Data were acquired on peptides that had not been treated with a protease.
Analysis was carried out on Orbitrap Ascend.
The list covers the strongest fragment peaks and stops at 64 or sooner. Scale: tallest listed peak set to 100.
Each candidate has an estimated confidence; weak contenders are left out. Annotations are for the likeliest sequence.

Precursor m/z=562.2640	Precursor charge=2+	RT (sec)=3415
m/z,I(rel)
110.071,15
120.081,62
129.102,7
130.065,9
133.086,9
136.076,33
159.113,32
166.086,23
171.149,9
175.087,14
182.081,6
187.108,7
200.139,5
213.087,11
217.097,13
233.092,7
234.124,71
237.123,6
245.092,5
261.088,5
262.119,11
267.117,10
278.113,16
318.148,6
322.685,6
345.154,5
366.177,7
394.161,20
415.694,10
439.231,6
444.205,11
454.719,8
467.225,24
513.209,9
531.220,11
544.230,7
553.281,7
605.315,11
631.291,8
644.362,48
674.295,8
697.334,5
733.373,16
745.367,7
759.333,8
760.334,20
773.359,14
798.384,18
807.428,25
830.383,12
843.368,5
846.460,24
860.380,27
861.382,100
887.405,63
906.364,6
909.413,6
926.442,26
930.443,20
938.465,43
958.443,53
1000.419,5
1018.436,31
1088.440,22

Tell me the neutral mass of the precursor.
Subtract 1.00728 from the m/z and multiply the result by 2: 1122.513 Da.

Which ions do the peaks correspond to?
mz,ion
120.081,immonium F
166.086,y1
237.123,y2
415.694,b8(2+)
444.205,b9(2+)
674.295,b6
745.367,a7
773.359,b7
830.383,b8
887.405,b9
930.443,a10
958.443,b10

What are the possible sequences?
RPMSDSVGGAF
How sure: confident
Looks chimeric with: NFTEVHPDY [z=2] - y1 182.081, b2 262.119, y3 394.161, y4 531.220, y6 759.333, y7 860.380